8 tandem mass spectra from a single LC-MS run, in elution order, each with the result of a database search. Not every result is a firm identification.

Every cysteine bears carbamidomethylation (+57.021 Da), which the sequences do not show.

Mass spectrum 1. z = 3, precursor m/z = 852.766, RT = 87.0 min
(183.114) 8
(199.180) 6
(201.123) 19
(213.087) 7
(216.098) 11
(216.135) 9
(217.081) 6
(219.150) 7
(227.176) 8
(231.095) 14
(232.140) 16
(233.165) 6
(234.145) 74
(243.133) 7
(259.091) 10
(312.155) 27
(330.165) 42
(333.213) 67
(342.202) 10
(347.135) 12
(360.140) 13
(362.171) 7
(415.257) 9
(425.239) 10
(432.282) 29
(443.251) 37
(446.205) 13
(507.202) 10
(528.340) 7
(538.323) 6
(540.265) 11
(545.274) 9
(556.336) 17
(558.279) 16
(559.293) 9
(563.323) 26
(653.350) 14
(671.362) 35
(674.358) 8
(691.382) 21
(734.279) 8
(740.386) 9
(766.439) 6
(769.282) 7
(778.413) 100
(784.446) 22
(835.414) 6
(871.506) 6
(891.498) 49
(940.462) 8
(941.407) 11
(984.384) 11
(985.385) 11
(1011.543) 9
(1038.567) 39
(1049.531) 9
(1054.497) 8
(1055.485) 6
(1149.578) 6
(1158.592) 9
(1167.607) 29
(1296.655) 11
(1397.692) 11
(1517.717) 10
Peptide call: ISELLDLSSAETEEFLSQMVVSK picked at isotope +1 (firm, 99%)
Peak assignments: 778.413: y7, 234.145: y2, 333.213: y3, 891.498: y8, 330.165: b3, 1038.567: y9, 443.251: b4, 671.362: b6, 432.282: y4, 1167.607: y10, 312.155: b3-H2O, 563.323: y5, 784.446: b7, 691.382: y6, 201.123: b2, 556.336: b5, 653.350: b6-H2O, 446.205: internal-SQMV, 360.140: internal-ETE, 1397.692: y12, 216.098: internal-SQ, 1296.655: y11, 1517.717: b14, 425.239: b4-H2O, 342.202: internal-LLD, 259.091: internal-EE, 415.257: y4-NH3, 1158.592: b11, 1011.543: b10-H2O, 216.135: y2-H2O, 227.176: internal-LL, 674.358: y6-NH3, 183.114: b2-H2O, 243.133: internal-EL, 528.340: a5, 766.439: b7-H2O, 538.323: b5-H2O, 217.081: internal-SE, 199.180: internal-LL-CO

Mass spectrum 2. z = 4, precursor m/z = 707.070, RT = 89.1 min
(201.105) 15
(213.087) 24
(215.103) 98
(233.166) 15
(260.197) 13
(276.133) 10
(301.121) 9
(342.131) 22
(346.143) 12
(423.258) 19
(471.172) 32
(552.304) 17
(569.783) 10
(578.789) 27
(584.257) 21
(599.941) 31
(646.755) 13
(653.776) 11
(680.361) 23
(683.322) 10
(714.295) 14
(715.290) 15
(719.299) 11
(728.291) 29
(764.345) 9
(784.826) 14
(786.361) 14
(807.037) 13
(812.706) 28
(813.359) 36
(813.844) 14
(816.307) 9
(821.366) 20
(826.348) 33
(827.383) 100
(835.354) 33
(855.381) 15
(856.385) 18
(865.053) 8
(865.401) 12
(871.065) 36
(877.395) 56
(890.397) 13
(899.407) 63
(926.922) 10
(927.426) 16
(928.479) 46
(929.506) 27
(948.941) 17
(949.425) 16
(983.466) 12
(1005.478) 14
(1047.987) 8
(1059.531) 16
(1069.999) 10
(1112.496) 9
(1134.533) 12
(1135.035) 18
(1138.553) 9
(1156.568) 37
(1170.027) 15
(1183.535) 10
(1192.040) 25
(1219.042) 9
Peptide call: DVMPDEEIVPEYLTPMTFQEYLK with a calcium ion in place of two protons (+37.947 Da) (unlocalised) (good, 90%)
Peak assignments: 215.103: b2, 899.407: y14^2, 928.479: y7, 1156.568: y9, 471.172: internal-PDEE, 578.789: y9^2, 1192.040: y19^2, 680.361: y5, 342.131: internal-PDE, 584.257: internal-PDEEI, 423.258: y3, 1135.035: y18^2 M+1, 948.941: y15^2, 552.304: y4, 1005.478: y16^2, 890.397: y14-H2O^2, 260.197: y2, 346.143: b3, 1134.533: y18^2, 569.783: y9-H2O^2, 1069.999: y17^2, 683.322: internal-PDEEIV, 1183.535: y19-NH3^2, 1138.553: y9-H2O, 816.307: b7

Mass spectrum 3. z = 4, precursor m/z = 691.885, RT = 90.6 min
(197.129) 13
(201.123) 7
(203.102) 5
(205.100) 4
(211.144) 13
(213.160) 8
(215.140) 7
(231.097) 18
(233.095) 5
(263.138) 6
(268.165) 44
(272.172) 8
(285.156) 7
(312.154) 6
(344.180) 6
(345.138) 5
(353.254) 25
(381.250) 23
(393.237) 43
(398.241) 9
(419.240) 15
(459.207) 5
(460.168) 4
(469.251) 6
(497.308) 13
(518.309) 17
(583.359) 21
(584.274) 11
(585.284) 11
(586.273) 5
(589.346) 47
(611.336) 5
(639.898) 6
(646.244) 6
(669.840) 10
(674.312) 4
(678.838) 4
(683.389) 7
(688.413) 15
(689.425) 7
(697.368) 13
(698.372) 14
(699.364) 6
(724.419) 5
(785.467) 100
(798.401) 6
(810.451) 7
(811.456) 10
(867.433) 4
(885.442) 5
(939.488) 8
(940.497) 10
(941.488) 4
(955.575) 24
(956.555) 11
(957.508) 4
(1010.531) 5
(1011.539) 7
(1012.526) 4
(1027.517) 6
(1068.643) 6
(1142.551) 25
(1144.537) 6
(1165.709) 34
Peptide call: IVGQVWDSAADITEIPIGLPVAVFPR picked at isotope +1 (firm, 99%)
Peak assignments: 785.467: y7, 589.346: y5, 268.165: internal-PIG, 393.237: y7^2, 1165.709: y11, 1142.551: b11, 955.575: y9, 381.250: internal-IPIG, 583.359: y11^2, 231.097: internal-TE, 518.309: y4, 419.240: y3, 688.413: y6, 497.308: b5, 197.129: internal-PV, 211.144: internal-IP, 398.241: b4, 213.160: b2, 272.172: y2, 285.156: internal-VGQ, 215.140: internal-IT, 683.389: b6, 344.180: internal-ITE, 1027.517: b10, 639.898: y12^2, 885.442: b8, 345.138: internal-DSAA, 459.207: internal-DITE, 203.102: internal-TE-CO, 867.433: b8-H2O

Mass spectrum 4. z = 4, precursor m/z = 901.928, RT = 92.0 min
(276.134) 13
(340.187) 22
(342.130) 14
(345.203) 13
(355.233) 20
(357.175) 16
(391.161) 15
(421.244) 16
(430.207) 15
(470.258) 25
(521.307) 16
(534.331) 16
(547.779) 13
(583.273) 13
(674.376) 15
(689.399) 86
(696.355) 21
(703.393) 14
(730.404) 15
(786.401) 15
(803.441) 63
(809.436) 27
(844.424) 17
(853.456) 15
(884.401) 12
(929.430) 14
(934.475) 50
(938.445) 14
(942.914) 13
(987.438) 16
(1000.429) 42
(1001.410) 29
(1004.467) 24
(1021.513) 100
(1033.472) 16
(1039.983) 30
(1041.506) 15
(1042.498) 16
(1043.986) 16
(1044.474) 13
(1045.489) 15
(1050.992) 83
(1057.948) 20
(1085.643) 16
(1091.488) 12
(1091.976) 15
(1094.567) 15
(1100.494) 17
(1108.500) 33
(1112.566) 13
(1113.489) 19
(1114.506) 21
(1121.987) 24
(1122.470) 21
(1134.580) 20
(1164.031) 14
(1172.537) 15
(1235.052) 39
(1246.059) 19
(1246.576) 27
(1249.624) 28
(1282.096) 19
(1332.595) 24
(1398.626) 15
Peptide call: LLQDPEIM[Oxidation]TAFQDPEVAAAFQDISMNPANFIK + an aluminium ion in place of three protons (+23.958 Da) (site open) (speculative, 35%)
Peak assignments: 1021.513: y9, 689.399: y6, 803.441: y7, 934.475: y8, 1249.624: y11, 809.436: b7, 470.258: b4, 340.187: internal-PEI, 696.355: b6, 1134.580: y10, 355.233: b3, 521.307: y4, 1043.986: y19^2, 357.175: internal-LQD, 430.207: internal-PANF, 1398.626: y25^2, 391.161: internal-FQD, 786.401: y7-NH3, 342.130: internal-DPE, 345.203: y6^2

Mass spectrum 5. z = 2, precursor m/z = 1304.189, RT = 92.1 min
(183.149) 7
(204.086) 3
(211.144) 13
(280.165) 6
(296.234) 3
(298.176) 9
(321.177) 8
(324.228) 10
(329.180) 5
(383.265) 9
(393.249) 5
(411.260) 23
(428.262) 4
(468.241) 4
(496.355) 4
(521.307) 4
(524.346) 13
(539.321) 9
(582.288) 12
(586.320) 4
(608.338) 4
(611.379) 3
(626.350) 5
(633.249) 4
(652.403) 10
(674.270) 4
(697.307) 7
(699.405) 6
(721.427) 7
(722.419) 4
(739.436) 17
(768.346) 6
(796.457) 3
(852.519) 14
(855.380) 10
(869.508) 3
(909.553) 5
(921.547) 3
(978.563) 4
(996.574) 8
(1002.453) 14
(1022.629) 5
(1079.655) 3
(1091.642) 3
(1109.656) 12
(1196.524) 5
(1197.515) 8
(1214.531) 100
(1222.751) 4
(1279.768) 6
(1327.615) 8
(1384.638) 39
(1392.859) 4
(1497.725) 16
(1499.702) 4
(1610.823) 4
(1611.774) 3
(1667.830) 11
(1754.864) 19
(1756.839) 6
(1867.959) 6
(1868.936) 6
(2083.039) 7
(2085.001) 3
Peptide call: LIGVIDAGTRTVQ[Deamidated]FCVFRTSHTK (speculative, 35%); alternatively LIGVIDAGTRTVQFCVFRTSHTK picked at isotope +1 (speculative, 25%)
Peak assignments for the first candidate: 739.436: b8, 383.265: b4, 996.574: b10, 721.427: b8-H2O, 1868.936: y15, 978.563: b10-H2O, 496.355: b5, 611.379: b6, 1611.774: y13

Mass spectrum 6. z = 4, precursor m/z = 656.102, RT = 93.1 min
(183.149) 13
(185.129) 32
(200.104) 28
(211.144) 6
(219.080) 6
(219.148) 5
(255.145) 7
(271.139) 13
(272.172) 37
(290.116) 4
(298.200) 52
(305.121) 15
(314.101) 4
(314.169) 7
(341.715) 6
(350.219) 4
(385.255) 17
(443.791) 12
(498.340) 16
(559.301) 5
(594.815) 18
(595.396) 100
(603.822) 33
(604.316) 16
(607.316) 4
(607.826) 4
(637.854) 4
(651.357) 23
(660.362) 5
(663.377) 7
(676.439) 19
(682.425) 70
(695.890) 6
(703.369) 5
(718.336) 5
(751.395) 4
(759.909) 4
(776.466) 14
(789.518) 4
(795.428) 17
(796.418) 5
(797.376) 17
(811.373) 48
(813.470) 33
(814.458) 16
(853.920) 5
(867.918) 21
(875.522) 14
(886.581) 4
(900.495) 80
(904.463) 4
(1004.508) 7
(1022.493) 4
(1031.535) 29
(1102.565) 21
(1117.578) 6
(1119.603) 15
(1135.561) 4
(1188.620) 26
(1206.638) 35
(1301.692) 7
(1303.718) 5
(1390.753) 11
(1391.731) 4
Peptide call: ALELVHIVEDSLAQAMSMSPLLPR picked at isotope +1 (firm, 99%)
Peak assignments: 595.396: y5, 900.495: y8, 682.425: y6, 298.200: y5^2, 272.172: y2, 1206.638: b11, 603.822: b11^2, 813.470: y7, 185.129: b2, 1031.535: y9, 200.104: internal-AQ, 1188.620: b11-H2O, 651.357: parent-H2O^4, 1102.565: y10, 594.815: b11-H2O^2, 385.255: y3, 795.428: b15^2, 498.340: y4, 1119.603: b10, 875.522: b8, 776.466: b7, 183.149: internal-PL-CO, 271.139: internal-AQA, 1390.753: b13, 255.145: y2-NH3, 1004.508: b19-H2O^2, 314.169: b3, 663.377: b6, 219.080: internal-MS, 341.715: y6^2, 695.890: b13^2, 211.144: internal-PL, 660.362: b12^2, 751.395: y14^2, 350.219: internal-LVH, 290.116: internal-AMS, 904.463: b17^2, 759.909: b14^2

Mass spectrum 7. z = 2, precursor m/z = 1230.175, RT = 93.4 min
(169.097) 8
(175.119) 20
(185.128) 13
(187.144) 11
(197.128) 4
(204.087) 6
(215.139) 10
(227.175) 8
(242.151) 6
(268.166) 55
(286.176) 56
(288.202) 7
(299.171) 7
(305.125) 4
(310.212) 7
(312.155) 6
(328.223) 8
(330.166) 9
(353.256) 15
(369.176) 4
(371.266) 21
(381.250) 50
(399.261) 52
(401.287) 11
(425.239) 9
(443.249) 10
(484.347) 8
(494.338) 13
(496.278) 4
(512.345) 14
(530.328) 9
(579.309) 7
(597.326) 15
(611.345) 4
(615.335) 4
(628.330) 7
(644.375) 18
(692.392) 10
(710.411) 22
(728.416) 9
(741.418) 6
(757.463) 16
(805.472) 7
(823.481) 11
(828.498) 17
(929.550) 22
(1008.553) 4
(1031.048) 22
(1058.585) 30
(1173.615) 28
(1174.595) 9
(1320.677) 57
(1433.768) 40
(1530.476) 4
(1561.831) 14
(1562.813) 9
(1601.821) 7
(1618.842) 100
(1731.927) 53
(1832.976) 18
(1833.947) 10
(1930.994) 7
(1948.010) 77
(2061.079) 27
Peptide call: IATILN[Deamidated]TIGQLFDETALNELIR (firm, 98%)
Peak assignments: 1618.842: y14, 1948.010: y17, 1320.677: y11, 286.176: b3, 268.166: b3-H2O, 1731.927: y15, 399.261: b4, 381.250: b4-H2O, 1433.768: y12, 1058.585: y9, 1173.615: y10, 2061.079: y18, 1031.048: y18^2, 710.411: b7-H2O, 929.550: y8, 371.266: a4, 175.119: y1, 1832.976: y16, 644.375: y5, 828.498: y7, 757.463: y6, 1561.831: y13, 512.345: b5, 185.128: b2, 494.338: b5-H2O, 187.144: internal-TI-CO, 823.481: b8-H2O, 401.287: y3, 215.139: internal-TI, 443.249: internal-TILN[Deamidated], 728.416: b7, 330.166: internal-LN[Deamidated]T, 530.328: y4, 484.347: a5, 227.175: internal-IL, 328.223: internal-TIL, 288.202: y2, 299.171: internal-IGQ, 1601.821: y14-NH3, 1930.994: y17-NH3, 310.212: internal-TIL-H2O, 242.151: internal-QL, 312.155: internal-LN[Deamidated]T-H2O, 197.128: internal-TI-H2O

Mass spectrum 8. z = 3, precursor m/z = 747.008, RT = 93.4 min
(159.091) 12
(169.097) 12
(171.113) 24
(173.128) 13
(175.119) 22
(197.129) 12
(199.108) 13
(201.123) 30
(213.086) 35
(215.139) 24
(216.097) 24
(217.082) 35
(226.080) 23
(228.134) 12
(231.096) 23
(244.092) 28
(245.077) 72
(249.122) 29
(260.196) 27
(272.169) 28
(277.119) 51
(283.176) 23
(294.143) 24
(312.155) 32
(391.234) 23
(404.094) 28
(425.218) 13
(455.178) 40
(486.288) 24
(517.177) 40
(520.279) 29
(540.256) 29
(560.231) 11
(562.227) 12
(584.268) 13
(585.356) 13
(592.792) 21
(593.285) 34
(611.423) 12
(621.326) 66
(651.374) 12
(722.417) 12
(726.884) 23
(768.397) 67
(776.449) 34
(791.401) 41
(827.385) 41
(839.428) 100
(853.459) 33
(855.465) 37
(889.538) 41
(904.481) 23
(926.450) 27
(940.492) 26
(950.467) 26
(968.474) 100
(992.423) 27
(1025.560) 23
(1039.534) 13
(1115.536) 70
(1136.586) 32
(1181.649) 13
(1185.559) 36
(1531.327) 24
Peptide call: ETVTNGFENMFEAFTEMLK picked at isotope +1 (firm, 98%)
Peak assignments: 839.428: y7, 968.474: y8, 1115.536: y9, 768.397: y6, 621.326: y5, 213.086: b2-H2O, 312.155: b3-H2O, 520.279: y4, 260.196: y2, 992.423: b9, 950.467: y8-H2O, 391.234: y3, 231.096: b2, 584.268: b6-H2O

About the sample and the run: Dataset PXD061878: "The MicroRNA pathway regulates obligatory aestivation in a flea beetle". The sample material stems from Psylliodes chrysocephalus. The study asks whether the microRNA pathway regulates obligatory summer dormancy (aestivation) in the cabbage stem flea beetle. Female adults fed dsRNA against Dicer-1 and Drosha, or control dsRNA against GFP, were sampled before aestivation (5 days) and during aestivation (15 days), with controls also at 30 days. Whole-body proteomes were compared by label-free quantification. The protein sample was treated with trypsin for digestion. Tandem mass spectra were obtained on Q Exactive by means of HCD fragmentation.